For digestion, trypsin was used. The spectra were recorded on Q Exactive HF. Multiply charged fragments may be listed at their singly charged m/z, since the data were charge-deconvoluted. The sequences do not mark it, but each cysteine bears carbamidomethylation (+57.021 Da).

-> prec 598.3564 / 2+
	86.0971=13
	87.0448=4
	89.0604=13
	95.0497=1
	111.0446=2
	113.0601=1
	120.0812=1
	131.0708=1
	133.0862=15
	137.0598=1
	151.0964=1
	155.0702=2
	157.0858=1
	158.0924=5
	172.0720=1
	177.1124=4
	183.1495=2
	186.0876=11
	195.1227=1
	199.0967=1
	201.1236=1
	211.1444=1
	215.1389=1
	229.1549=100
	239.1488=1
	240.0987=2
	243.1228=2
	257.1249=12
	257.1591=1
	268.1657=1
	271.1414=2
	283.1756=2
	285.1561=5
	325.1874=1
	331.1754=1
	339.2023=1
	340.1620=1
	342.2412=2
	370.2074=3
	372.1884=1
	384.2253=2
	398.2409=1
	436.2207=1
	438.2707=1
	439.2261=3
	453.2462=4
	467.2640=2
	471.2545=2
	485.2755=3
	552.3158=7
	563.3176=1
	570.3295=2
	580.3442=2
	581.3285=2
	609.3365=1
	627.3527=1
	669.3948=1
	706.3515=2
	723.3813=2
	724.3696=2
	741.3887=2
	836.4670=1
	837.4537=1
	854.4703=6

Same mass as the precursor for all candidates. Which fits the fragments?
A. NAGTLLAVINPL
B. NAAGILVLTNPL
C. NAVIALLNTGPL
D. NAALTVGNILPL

It's D: NAALTVGNILPL.

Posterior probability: 99%
Ions assigned:
86.0971,L/I immonium
158.0924,a2
172.0720,internal GN
186.0876,b2
201.1236,internal TV
211.1444,y2-H2O
215.1389,internal LT
229.1549,y2
240.0987,b3-NH3
257.1249,b3
271.1414,internal VGN
285.1561,internal GNI
342.2412,y3
370.2074,b4
372.1884,internal TVGN
384.2253,internal VGNI
398.2409,internal GNIL
438.2707,internal NILP
453.2462,b5-H2O
471.2545,b5
552.3158,b6-H2O
570.3295,b6
609.3365,b7-H2O
627.3527,b7
723.3813,b8-H2O
724.3696,b8-NH3
741.3887,b8
836.4670,b9-H2O
837.4537,b9-NH3
854.4703,b9